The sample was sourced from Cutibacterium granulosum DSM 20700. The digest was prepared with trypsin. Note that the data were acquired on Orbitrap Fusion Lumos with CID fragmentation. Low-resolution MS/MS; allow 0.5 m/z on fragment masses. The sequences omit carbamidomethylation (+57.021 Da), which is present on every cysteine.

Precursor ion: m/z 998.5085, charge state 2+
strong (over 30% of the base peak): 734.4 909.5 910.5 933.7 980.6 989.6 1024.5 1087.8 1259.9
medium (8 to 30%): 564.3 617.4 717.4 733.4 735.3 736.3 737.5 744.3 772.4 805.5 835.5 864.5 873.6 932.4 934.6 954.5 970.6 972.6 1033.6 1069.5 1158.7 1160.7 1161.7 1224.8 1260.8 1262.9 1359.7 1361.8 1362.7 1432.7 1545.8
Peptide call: ELAHLAHTVN[+0.9840]AGAFMVGTR (confidence 0.99)
Theoretical neutral mass: 1994.9996 Da
Mass error: +1.4 ppm
Share of listed intensity explained: 56%
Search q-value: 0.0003
Organism: Cutibacterium granulosum
Order not fixed by the main ion series: E1-H4, G12-R19
Peak identities:
* 564.3 = b5
* 617.4 = b6-H2O
* 744.3 = a7
* 772.4 = b7
* 873.6 = b8
* 909.5 = y9
* 910.5 = y9 13C
* 954.5 = b9-H2O
* 972.6 = b9
* 989.6 = precursor-H2O^2+
* 1024.5 = y10
* 1069.5 = b10-H2O
* 1087.8 = b10
* 1158.7 = b11
* 1361.8 = y13
* 1362.7 = y13 13C
* 1432.7 = y14
* 1545.8 = y15